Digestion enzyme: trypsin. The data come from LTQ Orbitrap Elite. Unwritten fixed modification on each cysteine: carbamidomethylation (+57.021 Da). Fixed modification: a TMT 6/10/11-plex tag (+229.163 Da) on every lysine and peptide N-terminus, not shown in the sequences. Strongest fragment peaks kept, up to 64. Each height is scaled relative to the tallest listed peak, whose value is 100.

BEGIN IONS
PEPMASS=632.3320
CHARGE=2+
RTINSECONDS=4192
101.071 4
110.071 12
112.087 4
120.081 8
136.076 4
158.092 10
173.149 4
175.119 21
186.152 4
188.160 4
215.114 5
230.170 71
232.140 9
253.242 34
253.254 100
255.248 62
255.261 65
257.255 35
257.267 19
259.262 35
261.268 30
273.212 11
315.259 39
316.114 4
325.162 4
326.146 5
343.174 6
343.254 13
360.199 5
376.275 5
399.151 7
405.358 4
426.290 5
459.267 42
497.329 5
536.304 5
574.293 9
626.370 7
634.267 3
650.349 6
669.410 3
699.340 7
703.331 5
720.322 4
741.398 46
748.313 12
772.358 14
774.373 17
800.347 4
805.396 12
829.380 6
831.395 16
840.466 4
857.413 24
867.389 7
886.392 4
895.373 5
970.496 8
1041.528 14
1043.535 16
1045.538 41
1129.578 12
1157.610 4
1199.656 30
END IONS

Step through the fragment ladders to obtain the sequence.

The neutral mass calculated from the precursor m/z 632.3320 and charge 2+ is 1262.649 Da.

y-ion series, C-terminus onward, starting at 19.018 (water plus a proton):
y1 175.119: +156.101 = R
y2 232.140: +57.021 = G
y3 360.199: +128.059 = Q
y4 459.267: +99.068 = V
y5 574.293: +115.026 = D
y6 703.331: +129.038 = E
y7 774.373: +71.042 = A
Last y ion to MH+: 489.28 = a gap, perhaps L/I + M(+15.99), or P + Y, after taking off the terminal +229.16

Stepping through the b ions from the N-terminus, beginning from a proton (1.007):
b1 343.254: +342.247 = L/I with the terminal +229.16
b(n) 805.396: +462.142 = residues left unassigned

Given the precursor mass, the b ion at 343.254 and the y ion at 774.373 break bonds that are 147.04 apart: M(+15.99)

The spectrum matches LM(+15.99)AEDVQGR, whose calculated mass is 1262.649 Da. The mass differences alone cannot distinguish L from I.

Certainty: 0.99
Ions assigned:
- imm Q, 101.071
- imm R-NH3, 112.087
- y1-NH3+, 158.092
- y1+, 175.119
- y2-NH3+, 215.114
- cleaved tag, 230.170
- y2+, 232.140
- a1+, 315.259
- y3-NH3+, 343.174
- b1+, 343.254
- y3+, 360.199
- b2-CH4SO+, 426.290
- y4+, 459.267
- b3-CH4SO+, 497.329
- y5+, 574.293
- b4-CH4SO+, 626.370
- y6+, 703.331
- b5-CH4SO+, 741.398
- y7+, 774.373
- b5+, 805.396
- b6-CH4SO+, 840.466
- y8-CH4SO+, 857.413